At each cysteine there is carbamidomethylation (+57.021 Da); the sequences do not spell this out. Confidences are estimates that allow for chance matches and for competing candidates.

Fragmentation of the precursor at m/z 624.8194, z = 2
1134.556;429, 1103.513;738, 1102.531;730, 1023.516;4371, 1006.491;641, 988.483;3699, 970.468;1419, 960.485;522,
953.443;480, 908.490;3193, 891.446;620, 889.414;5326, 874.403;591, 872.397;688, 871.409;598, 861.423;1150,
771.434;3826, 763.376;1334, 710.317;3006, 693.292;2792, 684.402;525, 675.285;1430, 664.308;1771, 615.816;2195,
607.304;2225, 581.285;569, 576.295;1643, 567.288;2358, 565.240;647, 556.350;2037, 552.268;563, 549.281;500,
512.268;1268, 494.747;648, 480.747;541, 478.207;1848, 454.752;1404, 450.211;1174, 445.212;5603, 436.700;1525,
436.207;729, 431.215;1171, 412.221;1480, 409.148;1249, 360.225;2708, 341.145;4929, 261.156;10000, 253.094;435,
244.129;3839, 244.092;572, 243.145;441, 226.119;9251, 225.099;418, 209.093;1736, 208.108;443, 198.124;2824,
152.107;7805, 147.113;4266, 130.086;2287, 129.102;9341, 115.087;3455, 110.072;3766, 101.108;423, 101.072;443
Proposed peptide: PQDHSQK(+68.03)VNK
Confidence: fairly confident, 90%
PTMs: crotonylation on K7 | Elemental formula: C53H85N17O18 | Backbone bonds with an ion: 9 of 9 | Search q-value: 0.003 | Precursor neutral mass: 1247.624 Da
Ions assigned: 147.113 = y1, 261.156 = y2, 360.225 = y3, 556.350 = y4, 684.402 = y5, 771.434 = y6, 908.490 = y7, 454.752 = y7++, 1023.516 = y8, 512.268 = y8++, 576.295 = y9++, 226.119 = b2, 341.145 = b3, 478.207 = b4, 565.240 = b5, 693.292 = b6, 889.414 = b7, 445.212 = b7++, 988.483 = b8, 494.747 = b8++, 1102.531 = b9, 129.102 = y1-H2O, 130.086 = y1-NH3, 243.145 = y2-H2O, 244.129 = y2-NH3, 1006.491 = y8-NH3, 1134.556 = y9-NH3, 567.288 = y9-H2O++, 208.108 = b2-H2O, 209.093 = b2-NH3, 675.285 = b6-H2O, 871.409 = b7-H2O, 872.397 = b7-NH3, 436.207 = b7-H2O++, 436.700 = b7-NH3++, 970.468 = b8-H2O, 198.124 = a2, 450.211 = a4, 861.423 = a7, 960.485 = a8, 615.816 = p-H2O++, 225.099 = int(HS), 244.092 = int(QD), 253.094 = int(DH), 412.221 = int(SQK(+68.03)), 549.281 = int(HSQK(+68.03)), 101.072 = Imm-Q, 101.108 = Imm-K, 110.072 = Imm-H

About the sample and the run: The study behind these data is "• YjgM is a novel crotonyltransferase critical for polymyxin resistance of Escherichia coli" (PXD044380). Origin (species): Escherichia coli. Conditions of this sample: material: whole-cell protein; genotype: wild type; extract: crotonyl-lysine peptide enrichment. The proteins were cleaved with trypsin. The instrument was Q Exactive, and the fragmentation method was HCD.